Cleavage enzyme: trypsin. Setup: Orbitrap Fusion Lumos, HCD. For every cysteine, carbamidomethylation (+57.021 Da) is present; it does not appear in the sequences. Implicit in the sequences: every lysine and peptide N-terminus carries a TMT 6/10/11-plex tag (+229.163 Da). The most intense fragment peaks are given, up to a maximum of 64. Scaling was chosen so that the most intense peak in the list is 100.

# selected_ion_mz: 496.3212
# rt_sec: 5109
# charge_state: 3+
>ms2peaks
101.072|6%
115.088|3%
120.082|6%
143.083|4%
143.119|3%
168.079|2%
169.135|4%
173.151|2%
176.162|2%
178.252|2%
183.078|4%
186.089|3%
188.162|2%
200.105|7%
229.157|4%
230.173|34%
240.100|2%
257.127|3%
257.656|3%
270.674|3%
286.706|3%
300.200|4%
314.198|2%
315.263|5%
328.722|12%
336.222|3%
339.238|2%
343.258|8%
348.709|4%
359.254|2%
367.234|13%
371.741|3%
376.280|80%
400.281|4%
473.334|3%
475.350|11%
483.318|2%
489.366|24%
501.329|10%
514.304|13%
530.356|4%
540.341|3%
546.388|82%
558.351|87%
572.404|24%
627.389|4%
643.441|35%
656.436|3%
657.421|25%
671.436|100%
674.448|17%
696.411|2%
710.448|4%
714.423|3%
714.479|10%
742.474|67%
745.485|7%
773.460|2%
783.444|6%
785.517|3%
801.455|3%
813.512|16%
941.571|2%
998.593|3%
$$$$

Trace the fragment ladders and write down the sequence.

Precursor neutral mass is 1485.942 Da (m/z 496.3212, charge state 3+).

Reading the y ions from the C-terminus, with water plus a proton (19.018) as the start:
y1 376.280: +357.262 = K(+229.16)
y2 489.366: +113.086 = L/I
y3 546.388: +57.022 = G
y4 674.448: +128.060 = Q
y5 745.485: +71.037 = A
Taking the last y ion from MH+ leaves 741.46 = a gap that this step does not resolve

b ions read from the N-terminal end; the starting point is a proton (1.007):
b1 343.258: +342.251 = L/I with the terminal +229.16
b2 400.281: +57.023 = G
b3 501.329: +101.048 = T
b4 558.351: +57.022 = G
b5 671.436: +113.085 = L/I
b6 742.474: +71.038 = A
b7 813.512: +71.038 = A
b8 941.571: +128.059 = Q
b9 998.593: +57.022 = G
Step from the final b ion to the whole peptide (MH+ - H2O): 470.35 = a gap that could be K(+229.16) + L/I

Sequence matched: IGTGLAAQGLK (theoretical mass 1485.928 Da). The masses do not tell L from I, so that choice is not read from the ladders.

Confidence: 99%
Assignments:
376.280: y1
489.366: y2
546.388: y3
674.448: y4
745.485: y5
343.258: b1
400.281: b2
501.329: b3
558.351: b4
671.436: b5
742.474: b6
813.512: b7
941.571: b8
998.593: b9
359.254: y1-NH3
656.436: y4-H2O
657.421: y4-NH3
483.318: b3-H2O
540.341: b4-H2O
315.263: a1
473.334: a3
530.356: a4
643.441: a5
714.479: a6
785.517: a7
115.088: internal AA-CO
143.083: internal AA
186.089: internal QG
200.105: internal AQ
257.127: internal AQG
101.072: imm Q
230.173: cleaved tag